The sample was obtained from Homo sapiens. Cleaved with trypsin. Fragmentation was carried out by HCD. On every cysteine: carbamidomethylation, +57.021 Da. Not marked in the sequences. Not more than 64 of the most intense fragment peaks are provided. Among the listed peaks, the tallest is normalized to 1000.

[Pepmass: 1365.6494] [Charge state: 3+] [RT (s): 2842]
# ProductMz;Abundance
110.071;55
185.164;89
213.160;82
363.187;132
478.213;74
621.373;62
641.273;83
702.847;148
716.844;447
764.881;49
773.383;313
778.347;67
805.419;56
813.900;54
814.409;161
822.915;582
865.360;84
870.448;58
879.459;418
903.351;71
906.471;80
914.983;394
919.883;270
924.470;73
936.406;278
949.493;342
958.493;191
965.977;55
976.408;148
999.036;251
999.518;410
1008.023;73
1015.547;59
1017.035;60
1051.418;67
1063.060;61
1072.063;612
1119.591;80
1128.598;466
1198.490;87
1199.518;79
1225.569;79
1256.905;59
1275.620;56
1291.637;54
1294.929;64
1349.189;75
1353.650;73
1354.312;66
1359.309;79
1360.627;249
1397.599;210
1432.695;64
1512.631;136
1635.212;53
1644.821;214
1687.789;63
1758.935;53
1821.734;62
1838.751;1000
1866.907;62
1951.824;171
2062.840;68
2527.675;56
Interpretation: LVLGTHTSDEQNHLVIASVQLPNDDAQFDASHYDSEK via the M+1 peak [probable]
Modifications: none
Share of listed intensity explained: 87%
Bonds covered: 23 of 36
Source protein: Histone-binding protein RBBP4 (RBBP4, Q09028)
Position in protein: 66-102
Order not shown by the fragments: L1-V2, G4-H6, T7-D9, E10-H13, P22-D24, A26-Q27, S35-K37
Peaks accounted for:
immonium H	110.071
a2+	185.164
b2+	213.160
y3+	363.187
y4+	478.213
b6+	621.373
y5+	641.273
b13++	716.844
b14-NH3++	764.881
b14++	773.383
y6+	778.347
b15-H2O++	813.900
b15-NH3++	814.409
b15++	822.915
y7+	865.360
b16-H2O++	870.448
b16++	879.459
b9-H2O+	906.471
b17++	914.983
y16++	919.883
b9+	924.470
y8+	936.406
b18-H2O++	949.493
b18++	958.493
y17++	976.408
b19-H2O++	999.036
b19-NH3++	999.518
b19++	1008.023
y9+	1051.418
b20-H2O++	1063.060
b20++	1072.063
b21-H2O++	1119.591
b21++	1128.598
y10+	1198.490
y22++	1225.569
y34+++	1256.905
b25++	1349.189
precursor-H2O+++	1359.309
y12+	1397.599
b13+	1432.695
y13+	1512.631
b15+	1644.821
y16-NH3+	1821.734
y16+	1838.751
y17+	1951.824
y18-NH3+	2062.840